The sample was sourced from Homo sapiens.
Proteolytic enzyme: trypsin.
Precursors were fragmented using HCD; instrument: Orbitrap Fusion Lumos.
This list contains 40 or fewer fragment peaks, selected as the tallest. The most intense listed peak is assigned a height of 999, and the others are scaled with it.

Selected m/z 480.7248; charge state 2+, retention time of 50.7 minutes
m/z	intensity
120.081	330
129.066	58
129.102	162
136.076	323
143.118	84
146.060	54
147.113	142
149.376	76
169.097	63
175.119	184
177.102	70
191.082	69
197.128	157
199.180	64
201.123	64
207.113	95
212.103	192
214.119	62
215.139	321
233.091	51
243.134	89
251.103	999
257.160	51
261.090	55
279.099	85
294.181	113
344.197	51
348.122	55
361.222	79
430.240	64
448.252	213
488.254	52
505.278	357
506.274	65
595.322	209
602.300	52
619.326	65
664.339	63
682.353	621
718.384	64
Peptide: DYSFSSVR [0.99]
Mods: none
Formula: C42H61N11O15
Calculated mass: 959.4349 Da
Error: +0.2 ppm
Bonds covered: 5 of 7
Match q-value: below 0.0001
Observed mass: 959.435 Da
Ions assigned: [(175.119, "y1 +R"), (361.222, "y3 +SV"), (448.252, "y4 +S"), (595.322, "y5 +F"), (682.353, "y6 +S"), (279.099, "b2 +DY"), (257.160, "y2-NH3"), (344.197, "y3-NH3"), (430.240, "y4-H2O"), (664.339, "y6-H2O"), (261.090, "b2-H2O"), (348.122, "b3-H2O"), (251.103, "a2"), (120.081, "F immonium"), (136.076, "Y immonium")]